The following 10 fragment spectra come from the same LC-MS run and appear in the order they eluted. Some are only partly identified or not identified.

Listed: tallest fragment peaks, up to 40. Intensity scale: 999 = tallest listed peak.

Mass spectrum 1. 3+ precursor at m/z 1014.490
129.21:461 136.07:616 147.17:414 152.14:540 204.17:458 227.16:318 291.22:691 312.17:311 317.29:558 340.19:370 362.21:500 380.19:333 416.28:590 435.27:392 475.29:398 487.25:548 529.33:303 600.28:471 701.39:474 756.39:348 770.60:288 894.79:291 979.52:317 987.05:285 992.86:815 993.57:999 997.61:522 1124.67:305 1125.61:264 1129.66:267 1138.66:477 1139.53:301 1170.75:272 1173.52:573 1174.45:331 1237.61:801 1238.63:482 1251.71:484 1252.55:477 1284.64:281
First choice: YRDERYPTQSPM[+15.9949]PLTVAC[+57.0215]ASPELASGK selected as M+1
Confidence: good
Could also be: none
Explained intensity: 28%
Cleavages seen: 7 of 26
Fragment annotation:
129.21	y1-H2O
136.07	imm Y
147.17	y1
204.17	y2
291.22	y3
362.21	y4
435.27	b3
475.29	y5
701.39	y7
770.60	b12²⁺ or y8-H2O
1170.75	b20²⁺

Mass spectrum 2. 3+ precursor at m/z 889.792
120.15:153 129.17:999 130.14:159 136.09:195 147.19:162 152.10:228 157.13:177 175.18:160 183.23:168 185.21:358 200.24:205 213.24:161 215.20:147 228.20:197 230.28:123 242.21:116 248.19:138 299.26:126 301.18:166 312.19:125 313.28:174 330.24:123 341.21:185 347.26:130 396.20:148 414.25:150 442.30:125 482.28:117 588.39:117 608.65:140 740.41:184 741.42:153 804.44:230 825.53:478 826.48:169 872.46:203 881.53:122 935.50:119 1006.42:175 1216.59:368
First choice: KVLESAIANAEHNDGADIDDLKVTK selected as M+1
Confidence: fair
Could also be: KVLESAIANAEHN[+0.9840]DGADIDDLKVTK, speculative; KVLESAIAN[+0.9840]AEHNDGADIDDLKVTK, speculative
Fragment annotation, assuming the first:
129.17	y1-H2O
147.19	y1
200.24	a2
228.20	b2
248.19	y2
313.28	a3
330.24	y3-NH3
341.21	b3
347.26	y3
442.30	a4
588.39	y5

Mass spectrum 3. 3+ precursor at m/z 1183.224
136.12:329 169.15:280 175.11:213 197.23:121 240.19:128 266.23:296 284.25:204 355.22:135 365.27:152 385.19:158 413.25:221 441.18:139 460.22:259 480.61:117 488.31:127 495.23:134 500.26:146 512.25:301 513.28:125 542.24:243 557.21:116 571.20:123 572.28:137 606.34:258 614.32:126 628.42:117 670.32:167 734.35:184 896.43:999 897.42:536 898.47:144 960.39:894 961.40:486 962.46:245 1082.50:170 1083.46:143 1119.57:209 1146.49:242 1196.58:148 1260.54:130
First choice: AGYPVSVSSGATPAASNAPSVESAQNGEPEQGNM[+15.9949]LR selected as M+1
Confidence: tentative
Could also be: none
Fragment annotation:
136.12	imm Y
175.11	y1
460.22	a5
488.31	b5
557.21	b6-H2O
606.34	y5
734.35	y6
960.39	y8
961.40	y8 M+1
1146.49	y10
1260.54	y11

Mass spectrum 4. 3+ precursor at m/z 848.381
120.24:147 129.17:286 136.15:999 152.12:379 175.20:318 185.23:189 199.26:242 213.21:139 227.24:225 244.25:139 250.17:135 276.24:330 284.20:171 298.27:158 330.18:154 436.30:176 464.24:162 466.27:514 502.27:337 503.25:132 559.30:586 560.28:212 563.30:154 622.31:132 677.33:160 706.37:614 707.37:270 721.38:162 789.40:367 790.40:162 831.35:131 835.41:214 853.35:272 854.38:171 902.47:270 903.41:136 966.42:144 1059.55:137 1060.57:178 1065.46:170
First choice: GTPAHSAVNYQDGDYLM[+15.9949]FGPETR selected as M+1
Confidence: good
Could also be: none
Explained intensity: 52%
Cleavages seen: 11 of 22
Fragment annotation:
120.24	imm F
136.15	imm Y
175.20	y1
276.24	y2
464.24	b5
502.27	y4
503.25	y4 M+1
559.30	y5
560.28	y5 M+1
622.31	b7
706.37	y6
721.38	b8
835.41	b9
853.35	y7
902.47	y15-H2O²⁺
966.42	y8
1060.57	b20-H2O²⁺

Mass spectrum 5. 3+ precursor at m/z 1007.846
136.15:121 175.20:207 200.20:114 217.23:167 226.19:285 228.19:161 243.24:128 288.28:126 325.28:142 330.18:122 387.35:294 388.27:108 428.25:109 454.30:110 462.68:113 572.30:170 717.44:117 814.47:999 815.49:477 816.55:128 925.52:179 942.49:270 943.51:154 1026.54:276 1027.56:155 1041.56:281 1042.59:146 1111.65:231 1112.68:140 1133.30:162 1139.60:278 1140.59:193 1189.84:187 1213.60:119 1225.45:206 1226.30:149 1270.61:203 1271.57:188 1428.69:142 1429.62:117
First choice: TDINQALN[+0.9840]RLPQVEGTGGDVQPSQDLVR
Confidence: tentative
Could also be: TDINQALNRLPQ[+0.9840]VEGTGGDVQPSQDLVR, speculative; TDIN[+0.9840]QALNRLPQVEGTGGDVQPSQDLVR, speculative; TDINQALNRLPQVEGTGGDVQPSQDLVR selected as M+1, speculative
Fragment annotation, assuming the first:
175.20	y1
217.23	b2
330.18	b3
387.35	y3
388.27	y3 M+1
572.30	b5
717.44	y6
814.47	y7
815.49	y7 M+1
925.52	y8-NH3
942.49	y8
943.51	y8 M+1
1041.56	y9
1042.59	y9 M+1
1139.60	y10-NH3
1213.60	y11
1270.61	y12
1271.57	y12 M+1
1428.69	y14
1429.62	y14 M+1

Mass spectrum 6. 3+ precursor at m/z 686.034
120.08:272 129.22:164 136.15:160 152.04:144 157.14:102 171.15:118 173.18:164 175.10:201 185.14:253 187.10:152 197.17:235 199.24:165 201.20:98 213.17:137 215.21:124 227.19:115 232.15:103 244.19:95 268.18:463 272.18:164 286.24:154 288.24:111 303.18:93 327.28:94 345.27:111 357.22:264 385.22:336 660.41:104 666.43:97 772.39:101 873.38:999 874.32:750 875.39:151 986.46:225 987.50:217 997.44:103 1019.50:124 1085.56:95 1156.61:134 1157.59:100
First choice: LSGSLAC[+57.0215]AVIAAM[+15.9949]QGAHIIR selected as M+1
Confidence: good
Could also be: none
Explained intensity: 13%
Cleavages seen: 5 of 19
Fragment annotation:
157.14	y1-H2O
173.18	a2 or b4²⁺
175.10	y1
201.20	b2
288.24	y2
327.28	b4-H2O
345.27	b4
666.43	y6

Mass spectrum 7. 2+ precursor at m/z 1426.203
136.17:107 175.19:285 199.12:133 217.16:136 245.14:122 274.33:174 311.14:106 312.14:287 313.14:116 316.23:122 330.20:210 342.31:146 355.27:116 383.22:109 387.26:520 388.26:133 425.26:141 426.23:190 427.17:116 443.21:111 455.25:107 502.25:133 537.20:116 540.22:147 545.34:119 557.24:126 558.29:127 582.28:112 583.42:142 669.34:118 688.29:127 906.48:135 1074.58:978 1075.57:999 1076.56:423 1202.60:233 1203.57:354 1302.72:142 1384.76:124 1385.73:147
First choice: ESLLDEAQGADC[+57.0215]LM[+15.9949]VKPAGAYLDIVR selected as M+1
Confidence: good
Could also be: none
Explained intensity: 52%
Cleavages seen: 11 of 25
Fragment annotation:
136.17	imm Y
175.19	y1
199.12	b2-H2O
217.16	b2
274.33	y2
312.14	b3-H2O
330.20	b3
387.26	y3
388.26	y3 M+1
425.26	b4-H2O
426.23	b4-NH3
443.21	b4
502.25	y4
540.22	b5-H2O
558.29	b5
669.34	b6-H2O
906.48	y8
1074.58	y10
1202.60	y11

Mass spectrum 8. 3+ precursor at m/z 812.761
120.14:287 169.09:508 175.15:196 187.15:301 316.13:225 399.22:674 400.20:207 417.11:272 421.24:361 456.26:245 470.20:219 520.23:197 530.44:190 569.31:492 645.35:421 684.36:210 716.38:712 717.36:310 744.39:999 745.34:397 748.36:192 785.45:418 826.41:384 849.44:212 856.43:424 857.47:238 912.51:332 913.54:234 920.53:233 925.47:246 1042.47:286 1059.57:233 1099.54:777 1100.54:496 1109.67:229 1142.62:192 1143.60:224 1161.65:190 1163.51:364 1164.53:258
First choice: LRGW[+3.9949]QVPAFTLGGEATDIVVM[+15.9949]R
Confidence: good
Could also be: none
Explained intensity: 51%
Cleavages seen: 11 of 21
Fragment annotation:
120.14	imm F
175.15	y1
421.24	y3
520.23	y4
530.44	b9²⁺
645.35	b5
716.38	a6
744.39	b6
745.34	b6 M+1
748.36	y6
785.45	b15-H2O²⁺
849.44	y7
912.51	b8
913.54	b8 M+1
920.53	y8
1042.47	b9-NH3
1059.57	b9
1142.62	b10-H2O
1143.60	b10-NH3
1163.51	y11
1164.53	y11 M+1

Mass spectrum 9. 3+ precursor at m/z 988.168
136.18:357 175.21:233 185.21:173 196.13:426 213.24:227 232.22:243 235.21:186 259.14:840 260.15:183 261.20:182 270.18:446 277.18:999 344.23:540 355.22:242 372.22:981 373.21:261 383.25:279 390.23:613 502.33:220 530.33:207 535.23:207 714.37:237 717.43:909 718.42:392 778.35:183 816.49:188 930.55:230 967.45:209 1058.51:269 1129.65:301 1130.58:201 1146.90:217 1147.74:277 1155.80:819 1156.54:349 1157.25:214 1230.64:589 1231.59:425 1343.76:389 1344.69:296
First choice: EM[+15.9949]IYVPGDLFSVNHLTAQNVPNLFAR selected as M+1
Confidence: fair
Could also be: none
Fragment annotation:
136.18	imm Y
175.21	y1
259.14	b2-H2O
277.18	b2
372.22	b3-H2O
373.21	b3-H2O M+1
390.23	b3
535.23	b4-H2O
717.43	y6
718.42	y6 M+1
778.35	a7
816.49	y7
930.55	y8
1058.51	y9
1129.65	y10
1130.58	y10 M+1
1155.80	y21²⁺
1230.64	y11
1231.59	y11 M+1
1343.76	y12
1344.69	y12 M+1

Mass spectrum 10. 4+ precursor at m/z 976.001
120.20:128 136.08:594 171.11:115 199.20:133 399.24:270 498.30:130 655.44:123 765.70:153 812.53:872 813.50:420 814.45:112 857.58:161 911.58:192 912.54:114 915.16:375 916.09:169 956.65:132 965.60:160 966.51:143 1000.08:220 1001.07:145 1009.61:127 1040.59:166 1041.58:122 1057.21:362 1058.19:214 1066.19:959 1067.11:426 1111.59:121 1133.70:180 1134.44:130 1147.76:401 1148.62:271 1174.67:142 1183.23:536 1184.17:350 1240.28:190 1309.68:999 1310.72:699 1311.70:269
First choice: FAGDLFHTRPLEEEADTSNYALIPTAEVPLTNLVR selected as M+1
Confidence: speculative
Could also be: none
Fragment annotation:
120.20	imm F
136.08	imm Y
655.44	y12²⁺
765.70	b20³⁺
812.53	y7
813.50	y7 M+1
857.58	b15²⁺
911.58	y8
912.54	y8 M+1
915.16	b16²⁺
956.65	b17-H2O²⁺
965.60	b17²⁺
1000.08	b18-H2O²⁺
1040.59	y9
1041.58	y9 M+1
1057.21	b19-H2O²⁺
1066.19	b19²⁺
1111.59	y10
1147.76	b20²⁺
1183.23	b21²⁺
1309.68	y12
1310.72	y12 M+1

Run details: Source organism: Escherichia coli. The sample: material: cell pellet; medium: Mueller-Hinton II broth; time: overnight culture. Digestion was done with trypsin. How were the spectra acquired? On Orbitrap Fusion Lumos, using HCD. Fragment m/z values are accurate only to about 0.5.